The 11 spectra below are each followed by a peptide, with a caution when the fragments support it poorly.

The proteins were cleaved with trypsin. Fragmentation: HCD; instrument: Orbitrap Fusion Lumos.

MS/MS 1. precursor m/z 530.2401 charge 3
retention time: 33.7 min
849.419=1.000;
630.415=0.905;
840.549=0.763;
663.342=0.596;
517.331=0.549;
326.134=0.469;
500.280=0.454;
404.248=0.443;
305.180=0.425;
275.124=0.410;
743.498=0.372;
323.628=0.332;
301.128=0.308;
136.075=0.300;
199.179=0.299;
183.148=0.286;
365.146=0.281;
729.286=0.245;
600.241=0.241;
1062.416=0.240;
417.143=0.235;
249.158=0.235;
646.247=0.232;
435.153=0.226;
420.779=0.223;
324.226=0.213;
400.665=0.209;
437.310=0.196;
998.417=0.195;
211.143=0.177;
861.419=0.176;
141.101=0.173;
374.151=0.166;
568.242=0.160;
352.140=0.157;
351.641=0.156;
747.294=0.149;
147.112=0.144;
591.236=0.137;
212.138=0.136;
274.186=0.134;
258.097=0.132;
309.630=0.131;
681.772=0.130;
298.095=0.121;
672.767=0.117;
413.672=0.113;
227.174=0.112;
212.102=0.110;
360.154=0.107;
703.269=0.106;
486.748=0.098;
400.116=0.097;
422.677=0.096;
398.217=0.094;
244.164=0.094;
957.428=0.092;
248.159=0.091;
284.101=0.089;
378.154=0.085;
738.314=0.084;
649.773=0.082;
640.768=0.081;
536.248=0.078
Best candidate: IIYHTM(diox)FDNM(ox)QK
Certainty: 0.40
Other candidates: another sequence or form (0.60)
Identified fragments:
| m/z | ion |
|---|---|
| 136.075 | imm. Y |
| 147.112 | y1 |
| 199.179 | a2 |
| 227.174 | b2 |
| 536.248 | y4 |
| 568.242 | y9-CH4SO^2 |
| 591.236 | y9-H2O^2 |
| 600.241 | y9^2 |
| 649.773 | y10-CH4SO^2 |
| 672.767 | y10-H2O^2 |
| 681.772 | y10^2 |
| 738.314 | y11^2 |
| 998.417 | y8-CH4SO |
| 1062.416 | y8 |

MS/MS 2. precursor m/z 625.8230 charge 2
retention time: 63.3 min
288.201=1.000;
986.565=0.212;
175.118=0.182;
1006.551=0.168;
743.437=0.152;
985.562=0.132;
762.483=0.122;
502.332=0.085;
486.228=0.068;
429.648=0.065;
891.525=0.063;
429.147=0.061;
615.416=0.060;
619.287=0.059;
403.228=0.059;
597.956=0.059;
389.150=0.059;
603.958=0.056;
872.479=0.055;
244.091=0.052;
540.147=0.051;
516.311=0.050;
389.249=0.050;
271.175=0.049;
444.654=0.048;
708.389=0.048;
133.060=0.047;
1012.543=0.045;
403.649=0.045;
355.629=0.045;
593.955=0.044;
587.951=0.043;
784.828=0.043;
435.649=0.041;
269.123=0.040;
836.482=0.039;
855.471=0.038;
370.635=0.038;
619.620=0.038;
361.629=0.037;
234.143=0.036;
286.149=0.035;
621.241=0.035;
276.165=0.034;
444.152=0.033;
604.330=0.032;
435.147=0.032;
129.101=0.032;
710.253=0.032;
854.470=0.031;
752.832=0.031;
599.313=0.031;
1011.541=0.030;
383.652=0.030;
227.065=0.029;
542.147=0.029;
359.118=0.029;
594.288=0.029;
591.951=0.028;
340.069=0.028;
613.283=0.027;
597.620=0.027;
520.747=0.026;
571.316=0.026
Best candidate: DQDEFLLLTR picked at isotope +1
Certainty: 0.99
Bonds covered: 8 of 9
Residues the ladder does not order: D1-Q2
Identified fragments:
| m/z | ion |
|---|---|
| 175.118 | y1 |
| 227.065 | b2-NH3 |
| 244.091 | b2 |
| 276.165 | y2 |
| 359.118 | b3 |
| 389.249 | y3 |
| 502.332 | y4 |
| 615.416 | y5 |
| 762.483 | y6 |
| 891.525 | y7 |
| 1006.551 | y8 |

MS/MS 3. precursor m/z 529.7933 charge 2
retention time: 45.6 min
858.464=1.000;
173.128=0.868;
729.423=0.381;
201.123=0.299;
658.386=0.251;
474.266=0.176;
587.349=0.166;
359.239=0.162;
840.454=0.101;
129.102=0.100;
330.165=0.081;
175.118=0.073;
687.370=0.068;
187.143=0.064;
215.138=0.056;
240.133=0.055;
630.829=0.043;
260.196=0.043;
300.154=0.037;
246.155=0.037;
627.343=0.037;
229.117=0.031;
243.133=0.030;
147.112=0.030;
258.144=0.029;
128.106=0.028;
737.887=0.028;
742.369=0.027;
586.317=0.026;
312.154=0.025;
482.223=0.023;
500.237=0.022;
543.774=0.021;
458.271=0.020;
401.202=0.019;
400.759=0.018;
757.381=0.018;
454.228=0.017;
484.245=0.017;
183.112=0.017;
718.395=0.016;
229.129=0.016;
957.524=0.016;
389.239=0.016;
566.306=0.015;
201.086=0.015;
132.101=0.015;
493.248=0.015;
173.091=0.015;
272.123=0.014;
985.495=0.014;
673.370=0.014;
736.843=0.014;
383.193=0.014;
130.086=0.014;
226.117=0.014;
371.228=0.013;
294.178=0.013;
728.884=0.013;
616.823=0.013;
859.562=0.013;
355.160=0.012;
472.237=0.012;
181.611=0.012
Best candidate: TVQ(deam)AALDIAR
Certainty: 0.99
Mass error: -4.5 ppm
Bonds covered: 9 of 9
Residues the ladder does not order: none
Identified fragments:
| m/z | ion |
|---|---|
| 173.091 | Q(deam)A-CO internal |
| 173.128 | a2 |
| 175.118 | y1 |
| 183.112 | b2-H2O |
| 201.086 | Q(deam)A internal |
| 201.123 | b2 |
| 229.117 | VQ(deam) internal |
| 229.129 | y2-NH3 |
| 246.155 | y2 |
| 272.123 | Q(deam)AA internal |
| 294.178 | y5^2 |
| 300.154 | VQ(deam)A internal |
| 312.154 | b3-H2O |
| 330.165 | b3 |
| 359.239 | y3 |
| 383.193 | b4-H2O |
| 401.202 | b4 |
| 454.228 | b5-H2O |
| 472.237 | b5 |
| 474.266 | y4 |
| 587.349 | y5 |
| 658.386 | y6 |
| 729.423 | y7 |
| 840.454 | y8-H2O |
| 858.464 | y8 |
| 957.524 | y9 |

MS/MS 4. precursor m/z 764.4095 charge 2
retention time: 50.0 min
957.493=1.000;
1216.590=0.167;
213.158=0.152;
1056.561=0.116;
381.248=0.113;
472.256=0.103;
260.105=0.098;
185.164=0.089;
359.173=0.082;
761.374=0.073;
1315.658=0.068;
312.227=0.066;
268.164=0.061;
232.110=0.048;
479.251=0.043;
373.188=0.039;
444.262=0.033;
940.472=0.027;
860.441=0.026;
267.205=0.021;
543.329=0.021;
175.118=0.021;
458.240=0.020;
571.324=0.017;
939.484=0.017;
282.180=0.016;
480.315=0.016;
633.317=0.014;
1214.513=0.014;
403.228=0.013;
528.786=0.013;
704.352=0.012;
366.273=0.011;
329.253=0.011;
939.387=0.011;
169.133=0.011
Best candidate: VLVC(cam)VPVGATQ(deam)VER
Certainty: 0.95
Mass error: -5.4 ppm
Bonds covered: 10 of 13
Residues the ladder does not order: V1-L2, T10-Q11, V12-E13
Identified fragments:
| m/z | ion |
|---|---|
| 175.118 | y1 |
| 185.164 | a2 |
| 213.158 | b2 |
| 232.110 | VC(cam)-CO internal |
| 260.105 | VC(cam) internal |
| 312.227 | b3 |
| 359.173 | VC(cam)V internal |
| 373.188 | LVC(cam) internal |
| 403.228 | y3 |
| 444.262 | a4 |
| 472.256 | b4 |
| 479.251 | y9^2 |
| 528.786 | y10^2 |
| 543.329 | a5 |
| 571.324 | b5 |
| 633.317 | y5 |
| 704.352 | y6 |
| 761.374 | y7 |
| 860.441 | y8 |
| 939.484 | y9-H2O |
| 940.472 | y9-NH3 |
| 957.493 | y9 |
| 1056.561 | y10 |
| 1216.590 | y11 |
| 1315.658 | y12 |

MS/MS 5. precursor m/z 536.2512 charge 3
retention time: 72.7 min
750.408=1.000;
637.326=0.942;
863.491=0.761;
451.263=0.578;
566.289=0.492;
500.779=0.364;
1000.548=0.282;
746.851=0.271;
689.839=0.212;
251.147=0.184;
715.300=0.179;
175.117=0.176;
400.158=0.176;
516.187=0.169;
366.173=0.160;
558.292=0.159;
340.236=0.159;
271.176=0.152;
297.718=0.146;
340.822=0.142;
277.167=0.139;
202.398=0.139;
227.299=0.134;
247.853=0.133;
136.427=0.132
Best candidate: GGDDFDHLLADYIR
Certainty: 0.99
Mass error: -6.6 ppm
Bonds covered: 9 of 13
Residues the ladder does not order: D3-F5, Y12-I13
Identified fragments:
| m/z | ion |
|---|---|
| 175.117 | y1 |
| 251.147 | HL internal |
| 271.176 | y2-NH3 |
| 366.173 | DHL internal |
| 400.158 | FDH internal |
| 451.263 | y3 |
| 500.779 | y8^2 |
| 558.292 | y9^2 |
| 566.289 | y4 |
| 637.326 | y5 |
| 746.851 | y12^2 |
| 750.408 | y6 |
| 863.491 | y7 |
| 1000.548 | y8 |

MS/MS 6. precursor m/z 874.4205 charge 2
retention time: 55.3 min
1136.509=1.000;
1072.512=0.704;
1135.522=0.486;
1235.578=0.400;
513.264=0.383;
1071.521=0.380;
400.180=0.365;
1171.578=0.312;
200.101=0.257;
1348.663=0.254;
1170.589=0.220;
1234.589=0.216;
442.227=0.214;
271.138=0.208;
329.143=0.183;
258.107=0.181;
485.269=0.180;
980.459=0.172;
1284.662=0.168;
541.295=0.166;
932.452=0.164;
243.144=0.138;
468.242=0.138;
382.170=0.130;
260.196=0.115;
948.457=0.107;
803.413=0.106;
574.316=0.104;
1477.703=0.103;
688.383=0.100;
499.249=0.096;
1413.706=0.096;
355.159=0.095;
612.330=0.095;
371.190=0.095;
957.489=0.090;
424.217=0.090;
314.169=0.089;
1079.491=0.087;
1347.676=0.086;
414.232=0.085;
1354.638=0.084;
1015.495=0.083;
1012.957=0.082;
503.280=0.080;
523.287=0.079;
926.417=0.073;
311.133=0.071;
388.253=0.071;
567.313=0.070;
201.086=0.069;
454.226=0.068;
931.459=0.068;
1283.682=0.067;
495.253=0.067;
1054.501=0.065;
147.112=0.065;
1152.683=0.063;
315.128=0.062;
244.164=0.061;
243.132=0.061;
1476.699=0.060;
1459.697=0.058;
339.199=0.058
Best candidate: unknown

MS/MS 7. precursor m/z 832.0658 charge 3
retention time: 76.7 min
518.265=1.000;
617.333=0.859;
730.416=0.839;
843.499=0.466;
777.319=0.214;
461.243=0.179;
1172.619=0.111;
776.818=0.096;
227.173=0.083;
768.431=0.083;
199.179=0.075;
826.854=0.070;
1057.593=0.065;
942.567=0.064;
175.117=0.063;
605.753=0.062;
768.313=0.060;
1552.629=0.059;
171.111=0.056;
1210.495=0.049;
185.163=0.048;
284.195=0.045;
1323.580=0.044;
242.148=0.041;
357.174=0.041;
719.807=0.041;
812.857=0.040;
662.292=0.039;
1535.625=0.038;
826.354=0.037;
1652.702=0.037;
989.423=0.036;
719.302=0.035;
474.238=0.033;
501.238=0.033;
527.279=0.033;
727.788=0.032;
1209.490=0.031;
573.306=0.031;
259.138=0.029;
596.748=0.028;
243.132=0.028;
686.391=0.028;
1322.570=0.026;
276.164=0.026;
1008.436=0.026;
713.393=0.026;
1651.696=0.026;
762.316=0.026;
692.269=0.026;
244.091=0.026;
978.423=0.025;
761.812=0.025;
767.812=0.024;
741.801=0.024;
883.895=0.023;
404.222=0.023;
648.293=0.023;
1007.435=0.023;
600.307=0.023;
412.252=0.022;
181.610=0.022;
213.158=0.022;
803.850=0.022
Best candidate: VALQDAGLSVSDIDDVILVGGQTR and an iron(III) ion in place of three protons (+52.911 Da), position not fixed by the fragments
Certainty: 0.90
Identified fragments:
| m/z | ion |
|---|---|
| 171.111 | b2 |
| 175.117 | y1 |
| 185.163 | VI-CO internal |
| 199.179 | IL-CO internal |
| 213.158 | VI internal |
| 227.173 | IL internal |
| 242.148 | LQ internal |
| 244.091 | QD internal |
| 259.138 | y2-NH3 |
| 276.164 | y2 |
| 284.195 | b3 |
| 357.174 | LQD internal |
| 404.222 | y3 |
| 412.252 | b4 |
| 461.243 | y4 |
| 501.238 | y5-NH3 |
| 518.265 | y5 |
| 527.279 | b5 |
| 600.307 | y6-NH3 |
| 617.333 | y6 |
| 713.393 | y7-NH3 |
| 730.416 | y7 |
| 843.499 | y8 |
| 942.567 | y9 |
| 1057.593 | y10 |
| 1172.619 | y11 |
| 1209.490 | b12 |
| 1322.570 | b13 |
| 1552.629 | b15 |
| 1651.696 | b16 |
| 1652.702 | b16 13C |

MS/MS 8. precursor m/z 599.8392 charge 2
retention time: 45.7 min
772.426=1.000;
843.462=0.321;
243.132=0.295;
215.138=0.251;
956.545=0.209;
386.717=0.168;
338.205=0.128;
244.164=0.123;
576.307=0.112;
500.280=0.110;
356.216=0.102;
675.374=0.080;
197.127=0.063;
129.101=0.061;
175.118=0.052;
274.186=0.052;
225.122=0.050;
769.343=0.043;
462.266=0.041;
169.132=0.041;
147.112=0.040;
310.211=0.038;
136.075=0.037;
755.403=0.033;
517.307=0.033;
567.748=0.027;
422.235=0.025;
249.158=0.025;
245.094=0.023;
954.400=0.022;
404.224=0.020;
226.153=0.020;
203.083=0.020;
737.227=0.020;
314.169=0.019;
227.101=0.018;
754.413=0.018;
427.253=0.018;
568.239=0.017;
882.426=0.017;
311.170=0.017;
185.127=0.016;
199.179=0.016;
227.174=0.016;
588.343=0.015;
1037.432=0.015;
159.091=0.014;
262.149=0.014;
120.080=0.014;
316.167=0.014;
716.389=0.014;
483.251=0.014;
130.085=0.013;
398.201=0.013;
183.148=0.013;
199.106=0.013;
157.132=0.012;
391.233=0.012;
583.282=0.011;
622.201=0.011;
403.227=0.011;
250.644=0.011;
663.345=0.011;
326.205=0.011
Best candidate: Q(deam)LLAPVNSISR
Certainty: 0.99
Mass error: -6.6 ppm
Bonds covered: 8 of 10
Residues the ladder does not order: Q1-L2, S8-I9
Identified fragments:
| m/z | ion |
|---|---|
| 157.132 | LA-CO internal |
| 169.132 | PV-CO internal |
| 175.118 | y1 |
| 185.127 | LA internal |
| 197.127 | PV internal |
| 199.179 | LL-CO internal |
| 215.138 | a2 |
| 225.122 | b2-H2O |
| 227.174 | LL internal |
| 243.132 | b2 |
| 262.149 | y2 |
| 311.170 | PVN internal |
| 338.205 | b3-H2O |
| 356.216 | b3 |
| 386.717 | y7^2 |
| 398.201 | PVNS internal |
| 422.235 | y8^2 |
| 427.253 | b4 |
| 462.266 | y4 |
| 576.307 | y5 |
| 675.374 | y6 |
| 754.413 | y7-H2O |
| 755.403 | y7-NH3 |
| 772.426 | y7 |
| 843.462 | y8 |
| 956.545 | y9 |

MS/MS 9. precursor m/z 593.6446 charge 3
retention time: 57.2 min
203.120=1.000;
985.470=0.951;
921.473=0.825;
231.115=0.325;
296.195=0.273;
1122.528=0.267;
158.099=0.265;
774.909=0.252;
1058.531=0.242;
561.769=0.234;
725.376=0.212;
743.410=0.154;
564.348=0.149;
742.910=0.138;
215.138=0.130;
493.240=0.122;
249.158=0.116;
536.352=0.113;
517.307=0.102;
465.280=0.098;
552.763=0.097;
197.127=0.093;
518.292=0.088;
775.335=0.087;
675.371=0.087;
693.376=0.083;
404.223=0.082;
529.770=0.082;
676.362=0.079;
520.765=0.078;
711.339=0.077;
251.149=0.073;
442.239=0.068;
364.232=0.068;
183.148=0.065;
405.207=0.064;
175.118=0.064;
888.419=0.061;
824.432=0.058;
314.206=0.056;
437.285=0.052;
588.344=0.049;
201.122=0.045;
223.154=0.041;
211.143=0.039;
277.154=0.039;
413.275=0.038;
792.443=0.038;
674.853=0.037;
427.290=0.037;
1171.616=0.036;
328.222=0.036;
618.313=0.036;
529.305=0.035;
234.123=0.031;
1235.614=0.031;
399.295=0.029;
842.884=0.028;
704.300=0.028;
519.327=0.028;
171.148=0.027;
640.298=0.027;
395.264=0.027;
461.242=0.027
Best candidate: MVVTLIHPIAM(ox)DD(-h2o)GLR
Certainty: 0.80
Other candidates: MVVTLIHPIAM(ox)D(-h2o)DGLR (0.05); another sequence or form (0.15)
Identified fragments, taking the likeliest candidate:
| m/z | ion |
|---|---|
| 175.118 | y1 |
| 183.148 | PI-CO internal |
| 197.127 | TL-H2O internal |
| 201.122 | VT internal |
| 203.120 | a2 |
| 211.143 | PI internal |
| 215.138 | TL internal |
| 223.154 | IH-CO internal |
| 231.115 | b2 |
| 251.149 | IH internal |
| 296.195 | VTL-H2O internal |
| 314.206 | VTL internal |
| 328.222 | TLI internal |
| 364.232 | LIH internal |
| 413.275 | VVTL internal |
| 427.290 | VTLI internal |
| 442.239 | y4 |
| 461.242 | y9-CH4SO^2 |
| 465.280 | TLIH internal |
| 493.240 | y9^2 |
| 529.770 | y10-CH4SO^2 |
| 552.763 | y10-H2O^2 |
| 561.769 | y10^2 |
| 618.313 | y11^2 |
| 640.298 | y6-CH4SO |
| 674.853 | y12^2 |
| 693.376 | y13-CH4SO^2 |
| 704.300 | y6 |
| 711.339 | y7-CH4SO |
| 725.376 | y13^2 |
| 742.910 | y14-CH4SO^2 |
| 743.410 | y14-CH4SO^2 13C |
| 774.909 | y14^2 |
| 775.335 | y7 |
| 888.419 | y8 |
| 921.473 | y9-CH4SO |
| 985.470 | y9 |
| 1058.531 | y10-CH4SO |
| 1122.528 | y10 |
| 1171.616 | y11-CH4SO |
| 1235.614 | y11 |

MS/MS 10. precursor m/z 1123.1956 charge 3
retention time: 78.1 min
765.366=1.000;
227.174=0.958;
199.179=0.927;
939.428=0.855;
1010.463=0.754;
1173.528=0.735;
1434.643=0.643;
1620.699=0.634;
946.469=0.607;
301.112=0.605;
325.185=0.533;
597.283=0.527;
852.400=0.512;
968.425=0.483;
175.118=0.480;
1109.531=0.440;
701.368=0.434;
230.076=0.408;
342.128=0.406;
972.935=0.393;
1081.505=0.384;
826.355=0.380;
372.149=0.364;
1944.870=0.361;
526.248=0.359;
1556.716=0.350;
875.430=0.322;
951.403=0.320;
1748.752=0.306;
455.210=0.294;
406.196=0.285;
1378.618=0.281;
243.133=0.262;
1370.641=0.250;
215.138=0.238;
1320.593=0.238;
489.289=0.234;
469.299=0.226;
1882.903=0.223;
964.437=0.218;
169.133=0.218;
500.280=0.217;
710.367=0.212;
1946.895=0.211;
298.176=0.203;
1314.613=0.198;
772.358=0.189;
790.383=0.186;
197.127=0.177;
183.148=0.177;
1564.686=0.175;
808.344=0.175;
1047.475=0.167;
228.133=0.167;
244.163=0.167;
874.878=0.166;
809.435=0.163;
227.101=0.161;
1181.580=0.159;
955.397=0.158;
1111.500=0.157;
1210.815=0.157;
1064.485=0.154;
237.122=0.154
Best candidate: NDAAPEDIAAIVIEPVQGEGGFYASSPAFM(ox)QR picked at isotope +1
Certainty: 0.98
Bonds covered: 18 of 31
Residues the ladder does not order: N1-D2, P5-I8, V12-E14, P15-V16, G18-E19, P27-A28, F29-Q31
Identified fragments:
| m/z | ion |
|---|---|
| 169.133 | PV-CO internal |
| 175.118 | y1 |
| 197.127 | PV internal |
| 215.138 | IE-CO internal |
| 227.101 | PE internal |
| 228.133 | VQ internal |
| 230.076 | b2 |
| 243.133 | IE internal |
| 301.112 | b3 |
| 325.185 | PVQ internal |
| 342.128 | PED internal |
| 372.149 | b4 |
| 455.210 | PEDI internal |
| 526.248 | PEDIA internal |
| 597.283 | y4 |
| 701.368 | y6-CH4SO |
| 765.366 | y6 |
| 808.344 | b8-H2O |
| 826.355 | b8 |
| 852.400 | y7 |
| 874.878 | y16^2 |
| 875.430 | y8-CH4SO |
| 939.428 | y8 |
| 946.469 | y9-CH4SO |
| 951.403 | b10-NH3 |
| 964.437 | y18-NH3^2 |
| 968.425 | b10 |
| 972.935 | y18^2 |
| 1010.463 | y9 |
| 1064.485 | b11-NH3 |
| 1081.505 | b11 |
| 1109.531 | y10-CH4SO |
| 1173.528 | y10 |
| 1320.593 | y11 |
| 1370.641 | y13-CH4SO |
| 1434.643 | y13 |
| 1620.699 | y15 |
| 1748.752 | y16 |
| 1944.870 | y18 |

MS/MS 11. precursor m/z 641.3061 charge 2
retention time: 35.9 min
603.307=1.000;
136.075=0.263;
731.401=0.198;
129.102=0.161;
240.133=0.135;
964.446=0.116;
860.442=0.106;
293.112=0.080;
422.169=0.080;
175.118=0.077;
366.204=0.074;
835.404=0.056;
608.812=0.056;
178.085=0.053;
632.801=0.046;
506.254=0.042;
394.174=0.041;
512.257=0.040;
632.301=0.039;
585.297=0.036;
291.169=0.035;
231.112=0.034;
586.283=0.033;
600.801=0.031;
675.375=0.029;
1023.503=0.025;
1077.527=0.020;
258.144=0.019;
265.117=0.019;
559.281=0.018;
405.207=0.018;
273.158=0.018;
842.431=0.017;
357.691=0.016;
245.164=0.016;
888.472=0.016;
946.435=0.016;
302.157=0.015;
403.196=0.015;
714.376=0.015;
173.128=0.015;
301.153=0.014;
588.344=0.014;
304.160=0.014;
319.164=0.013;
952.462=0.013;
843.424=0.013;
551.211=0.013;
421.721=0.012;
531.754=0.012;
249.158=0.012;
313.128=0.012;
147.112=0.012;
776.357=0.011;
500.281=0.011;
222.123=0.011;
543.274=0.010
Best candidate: (pyro)-EFYEKPTTER
Certainty: 0.75
Other candidates: another sequence or form (0.25)
Identified fragments:
| m/z | ion |
|---|---|
| 136.075 | imm. Y |
| 175.118 | y1 |
| 231.112 | a2 |
| 240.133 | EK-H2O internal |
| 258.144 | EK internal |
| 265.117 | YE-CO internal |
| 293.112 | YE internal |
| 302.157 | y5^2 |
| 304.160 | y2 |
| 357.691 | y6-NH3^2 |
| 366.204 | y6^2 |
| 394.174 | a3 |
| 405.207 | y3 |
| 421.721 | y7-H2O^2 |
| 422.169 | b3 |
| 506.254 | y4 |
| 512.257 | y8^2 |
| 551.211 | b4 |
| 585.297 | y5-H2O |
| 586.283 | y5-NH3 |
| 603.307 | y5 |
| 632.301 | precursor-H2O^2 |
| 632.801 | precursor-H2O^2 13C |
| 714.376 | y6-NH3 |
| 731.401 | y6 |
| 776.357 | b6 |
| 842.431 | y7-H2O |
| 843.424 | y7-NH3 |
| 860.442 | y7 |
| 1023.503 | y8 |